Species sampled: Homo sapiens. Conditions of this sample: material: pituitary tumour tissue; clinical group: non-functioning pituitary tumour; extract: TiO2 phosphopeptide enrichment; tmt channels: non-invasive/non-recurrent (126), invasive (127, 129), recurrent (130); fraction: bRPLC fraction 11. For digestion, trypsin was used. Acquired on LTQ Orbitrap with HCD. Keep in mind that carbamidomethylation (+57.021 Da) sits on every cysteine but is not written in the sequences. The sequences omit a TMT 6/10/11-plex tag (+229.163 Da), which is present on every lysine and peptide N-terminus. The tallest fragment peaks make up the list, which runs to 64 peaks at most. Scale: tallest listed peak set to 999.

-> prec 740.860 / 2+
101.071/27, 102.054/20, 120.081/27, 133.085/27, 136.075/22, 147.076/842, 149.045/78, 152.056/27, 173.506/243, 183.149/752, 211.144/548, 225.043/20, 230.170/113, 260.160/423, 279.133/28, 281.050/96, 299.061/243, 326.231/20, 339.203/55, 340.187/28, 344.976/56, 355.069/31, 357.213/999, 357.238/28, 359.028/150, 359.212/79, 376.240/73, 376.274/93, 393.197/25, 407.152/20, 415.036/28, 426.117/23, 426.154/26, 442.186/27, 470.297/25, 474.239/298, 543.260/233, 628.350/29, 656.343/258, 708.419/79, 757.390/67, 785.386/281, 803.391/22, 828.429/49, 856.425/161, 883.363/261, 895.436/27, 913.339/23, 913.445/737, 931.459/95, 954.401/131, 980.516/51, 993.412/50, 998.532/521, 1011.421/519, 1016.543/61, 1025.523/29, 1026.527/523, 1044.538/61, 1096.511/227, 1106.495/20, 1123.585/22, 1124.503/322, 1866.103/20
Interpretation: EDS(ph)LEAGLPLQ [confident]
Mods: phosphorylation on S3; Molecular formula: C58[13C]4H103N13[15N]O25P; Calculated monoisotopic mass: 1479.7061 Da; Share of listed intensity explained: 76%; Bonds covered: 8 of 10; Protein: Chromogranin-A (CHGA, P10645); Protein positions: 400-410; Protein's organism: Homo sapiens; Measured neutral mass: 1479.705 Da; Peptide ends: one end was not made by the enzyme; Order not shown by the fragments: S3-E5
Fragment annotation:
101.071/27 [immonium Q], 102.054/20 [immonium E], 120.081/27 [?], 133.085/27 [?], 136.075/22 [?], 147.076/842 [y1], 149.045/78 [?], 152.056/27 [?], 173.506/243 [?], 183.149/752 [int LP-28], 211.144/548 [int LP], 225.043/20 [?], 230.170/113 [cleaved tag], 260.160/423 [y2], 279.133/28 [?], 281.050/96 [?], 299.061/243 [?], 326.231/20 [?], 339.203/55 [y3-18], 340.187/28 [y3-17], 344.976/56 [?], 355.069/31 [?], 357.213/999 [y3], 357.238/28 [?], 359.028/150 [?], 359.212/79 [b1], 376.240/73 [?], 376.274/93 [?], 393.197/25 [?], 407.152/20 [?], 415.036/28 [?], 426.117/23 [?], 426.154/26 [?], 442.186/27 [?], 470.297/25 [y4], 474.239/298 [b2], 543.260/233 [b3-98], 628.350/29 [?], 656.343/258 [b4-98], 708.419/79 [?], 757.390/67 [?], 785.386/281 [b5-98], 803.391/22 [?], 828.429/49 [?], 856.425/161 [b6-98], 883.363/261 [b5], 895.436/27 [?], 913.339/23 [?], 913.445/737 [b7-98], 931.459/95 [?], 954.401/131 [b6], 980.516/51 [?], 993.412/50 [b7-18], 998.532/521 [?], 1011.421/519 [b7], 1016.543/61 [?], 1025.523/29 [?], 1026.527/523 [b8-98], 1044.538/61 [?], 1096.511/227 [a8], 1106.495/20 [b8-18], 1123.585/22 [b9-98], 1124.503/322 [b8], 1866.103/20 [?]